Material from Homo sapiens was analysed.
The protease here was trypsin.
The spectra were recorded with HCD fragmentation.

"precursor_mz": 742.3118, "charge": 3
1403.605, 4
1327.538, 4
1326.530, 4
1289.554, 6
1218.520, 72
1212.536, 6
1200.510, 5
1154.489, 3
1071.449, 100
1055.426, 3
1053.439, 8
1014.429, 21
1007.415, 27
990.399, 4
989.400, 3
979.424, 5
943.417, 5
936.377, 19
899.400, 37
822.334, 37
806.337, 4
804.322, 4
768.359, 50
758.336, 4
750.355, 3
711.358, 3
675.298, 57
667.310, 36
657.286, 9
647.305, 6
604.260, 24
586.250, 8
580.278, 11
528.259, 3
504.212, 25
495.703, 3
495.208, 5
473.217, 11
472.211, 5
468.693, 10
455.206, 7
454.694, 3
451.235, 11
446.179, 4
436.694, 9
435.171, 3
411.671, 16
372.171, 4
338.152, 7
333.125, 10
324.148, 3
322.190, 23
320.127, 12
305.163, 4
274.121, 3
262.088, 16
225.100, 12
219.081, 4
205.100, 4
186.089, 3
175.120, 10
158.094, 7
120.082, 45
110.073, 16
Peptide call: HSFTMAM(+15.99)NAFGDMTSEEFR, probability 99%
Precursor mass error: +5.0 ppm; Explained intensity: 95%; Cleavages seen: 17 of 18; Protein's organism: Homo sapiens; Precursor neutral mass: 2223.914 Da
Ions assigned:
1403.605, 4 y12+
1327.538, 4 b12+ isotope
1326.530, 4 b12+
1289.554, 6 y11+
1218.520, 72 y10+
1212.536, 6 ?
1200.510, 5 y10-H2O+
1154.489, 3 b10+
1071.449, 100 y9+
1055.426, 3 ?
1053.439, 8 y9-H2O+
1014.429, 21 y8+
1007.415, 27 b9+
990.399, 4 b9-H2O+ isotope
989.400, 3 b9-H2O+
979.424, 5 a9+
943.417, 5 b9-CH4SO+
936.377, 19 b8+
899.400, 37 y7+
822.334, 37 b7+
806.337, 4 ?
804.322, 4 b7-H2O+
768.359, 50 y6+
758.336, 4 b7-CH4SO+
750.355, 3 y6-H2O+
711.358, 3 ?
675.298, 57 b6+
667.310, 36 y5+
657.286, 9 b6-H2O+
647.305, 6 a6+
604.260, 24 b5+
586.250, 8 b5-H2O+
580.278, 11 y4+
528.259, 3 ?
504.212, 25 b9++
495.703, 3 b9-NH3++
495.208, 5 b9-H2O++
473.217, 11 b4+
472.211, 5 ?
468.693, 10 b8++
455.206, 7 b4-H2O+
454.694, 3 ?
451.235, 11 y3+
446.179, 4 ?
436.694, 9 ?
435.171, 3 ?
411.671, 16 b7++
372.171, 4 b3+
338.152, 7 b6++
333.125, 10 int AM(+15.99)N
324.148, 3 ?
322.190, 23 y2+
320.127, 12 int FGD
305.163, 4 y2-NH3+
274.121, 3 ?
262.088, 16 int M(+15.99)N
225.100, 12 b2+
219.081, 4 int AM(+15.99)
205.100, 4 int FG
186.089, 3 int NA
175.120, 10 y1+
158.094, 7 y1-NH3+
120.082, 45 Imm-F
110.073, 16 Imm-H